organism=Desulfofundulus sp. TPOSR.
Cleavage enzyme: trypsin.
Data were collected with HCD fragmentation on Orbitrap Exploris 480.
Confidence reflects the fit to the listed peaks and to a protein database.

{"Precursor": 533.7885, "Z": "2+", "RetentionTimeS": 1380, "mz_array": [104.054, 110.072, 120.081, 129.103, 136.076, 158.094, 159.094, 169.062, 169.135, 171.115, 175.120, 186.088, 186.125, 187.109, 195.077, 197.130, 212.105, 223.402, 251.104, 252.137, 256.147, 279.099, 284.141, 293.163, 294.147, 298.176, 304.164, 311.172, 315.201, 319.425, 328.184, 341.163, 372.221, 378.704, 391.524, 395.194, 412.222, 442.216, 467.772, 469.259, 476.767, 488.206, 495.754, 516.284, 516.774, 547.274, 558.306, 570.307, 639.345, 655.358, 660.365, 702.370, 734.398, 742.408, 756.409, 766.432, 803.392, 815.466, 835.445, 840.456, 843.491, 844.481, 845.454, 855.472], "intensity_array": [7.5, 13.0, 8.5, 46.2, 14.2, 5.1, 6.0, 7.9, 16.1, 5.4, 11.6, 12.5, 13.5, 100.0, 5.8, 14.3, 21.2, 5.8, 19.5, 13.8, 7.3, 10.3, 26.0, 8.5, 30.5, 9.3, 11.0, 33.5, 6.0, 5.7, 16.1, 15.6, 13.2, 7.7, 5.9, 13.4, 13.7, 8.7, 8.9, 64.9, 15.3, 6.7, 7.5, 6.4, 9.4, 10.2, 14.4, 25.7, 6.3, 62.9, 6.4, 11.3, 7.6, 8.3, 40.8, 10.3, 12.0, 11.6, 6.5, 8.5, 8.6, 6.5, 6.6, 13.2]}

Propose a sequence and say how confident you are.
NPVTPWGKPA (secure)

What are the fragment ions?
187.11 y2; 315.20 y3; 372.22 y4; 558.31 y5; 655.36 y6; 328.18 y6++; 756.41 y7; 378.70 y7++; 855.47 y8; 476.77 y9++; 212.11 b2; 311.17 b3; 412.22 b4; 298.18 y3-NH3; 195.08 b2-NH3; 293.16 b3-H2O; 294.15 b3-NH3; 395.19 b4-NH3; 169.14 PV-CO internal; 186.13 GK internal; 197.13 PV internal; 256.15 PW-CO internal; 284.14 PW internal; 341.16 PWG internal; 469.26 PWGK internal; 159.09 W immonium

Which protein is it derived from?
Large ribosomal subunit protein uL2 (rplB, A0A6N7IMT9, Desulfofundulus thermobenzoicus), residues 244 to 253 (shared; other genes: 1).

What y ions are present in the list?
y2, y3, y4, y5, y6, y7, y8 and y9.

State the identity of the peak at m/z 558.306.
m/z 558.306 is identified as y5, representing the last 5 residues (WGKPA), charge 1+.